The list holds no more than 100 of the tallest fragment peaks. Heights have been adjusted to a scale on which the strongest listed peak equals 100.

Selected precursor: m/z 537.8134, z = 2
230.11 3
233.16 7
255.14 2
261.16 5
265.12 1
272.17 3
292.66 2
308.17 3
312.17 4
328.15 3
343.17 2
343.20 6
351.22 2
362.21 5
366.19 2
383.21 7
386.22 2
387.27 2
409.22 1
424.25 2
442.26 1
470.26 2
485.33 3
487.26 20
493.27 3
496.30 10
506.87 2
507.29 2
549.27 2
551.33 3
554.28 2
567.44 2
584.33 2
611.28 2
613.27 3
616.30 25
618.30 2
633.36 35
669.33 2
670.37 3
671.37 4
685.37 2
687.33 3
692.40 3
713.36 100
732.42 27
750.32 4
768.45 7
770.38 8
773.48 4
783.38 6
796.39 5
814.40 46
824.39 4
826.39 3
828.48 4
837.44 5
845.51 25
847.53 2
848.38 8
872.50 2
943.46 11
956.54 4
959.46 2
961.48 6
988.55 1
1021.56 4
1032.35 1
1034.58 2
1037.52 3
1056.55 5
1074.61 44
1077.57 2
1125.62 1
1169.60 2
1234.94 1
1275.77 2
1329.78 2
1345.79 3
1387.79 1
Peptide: TQLVHLAHR
Estimated confidence: secure
Monoisotopic mass: 1073.6094 Da
Mass error: +2.6 ppm
From protein: DNA replication licensing factor MCM7 (Mcm7, Q61881)
Neutral mass: 1073.612 Da
Order taken from the database: T1-Q2, H8-R9
Annotation: {"y2": 312.17, "y3": 383.21, "y4": 496.30, "y5": 633.36, "y6": 732.42, "y7": 845.51, "b2": 230.11, "b3": 343.20, "b4": 442.26, "b6": 692.40, "y3-NH3": 366.19, "y7-NH3": 828.48, "y8-NH3": 956.54, "b4-H2O": 424.25, "p": 1074.61}

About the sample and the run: Sample: Mus musculus. The protease used was trypsin. Acquisition instrument: timsTOF Pro. Multiply charged fragments may be listed at their singly charged m/z, since the data were charge-deconvoluted.